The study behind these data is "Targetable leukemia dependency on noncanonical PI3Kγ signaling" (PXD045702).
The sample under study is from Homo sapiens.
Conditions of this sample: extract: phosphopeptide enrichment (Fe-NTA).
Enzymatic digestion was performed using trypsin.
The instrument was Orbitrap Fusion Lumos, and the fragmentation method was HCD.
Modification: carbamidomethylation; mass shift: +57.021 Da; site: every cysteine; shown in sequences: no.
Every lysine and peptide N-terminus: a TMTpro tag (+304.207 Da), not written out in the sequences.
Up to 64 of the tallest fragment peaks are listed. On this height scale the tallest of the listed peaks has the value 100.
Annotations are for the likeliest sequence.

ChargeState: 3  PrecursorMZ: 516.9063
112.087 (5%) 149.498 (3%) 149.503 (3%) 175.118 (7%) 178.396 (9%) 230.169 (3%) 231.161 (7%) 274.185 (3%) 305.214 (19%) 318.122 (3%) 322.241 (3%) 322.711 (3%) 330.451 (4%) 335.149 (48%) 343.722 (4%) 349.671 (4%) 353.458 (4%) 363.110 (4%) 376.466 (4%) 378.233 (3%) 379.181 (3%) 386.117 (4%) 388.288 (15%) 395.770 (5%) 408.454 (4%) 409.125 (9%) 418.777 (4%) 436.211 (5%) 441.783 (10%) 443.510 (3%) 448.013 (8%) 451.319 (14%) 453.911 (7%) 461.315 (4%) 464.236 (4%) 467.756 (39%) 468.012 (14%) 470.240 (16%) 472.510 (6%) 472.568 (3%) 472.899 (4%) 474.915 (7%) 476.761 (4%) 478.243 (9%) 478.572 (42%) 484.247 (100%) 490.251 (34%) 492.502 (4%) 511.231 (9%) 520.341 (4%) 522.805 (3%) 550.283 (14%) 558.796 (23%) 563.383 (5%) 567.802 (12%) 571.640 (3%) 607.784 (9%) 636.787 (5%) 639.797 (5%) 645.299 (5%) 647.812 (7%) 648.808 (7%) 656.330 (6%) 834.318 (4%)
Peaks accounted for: y_1 +R 175.118, y_2 +C 335.149, b_1 +R 461.315, b_1 2+ 231.161, b_6 2+ 607.784, y_2-NH3 318.122, y_6-H3PO4 834.318, b_6-H3PO4 2+ 558.796, precursor-H3PO4 3+ 484.247, precursor-NH3 3+ 511.231, Imm-R-NH3 112.087, whole tag 305.214
Top candidate: RRWS(ph)EDCR - probable
Formula: C54[13C]7H99N20[15N]2O21PS
Monoisotopic mass: 1547.6989 Da
Error: -1.2 ppm
Intensity explained: 37%
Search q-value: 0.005
From protein: ETS domain-containing transcription factor ERF (ERF, P50548)
Organism: Homo sapiens
Measured neutral mass: 1547.697 Da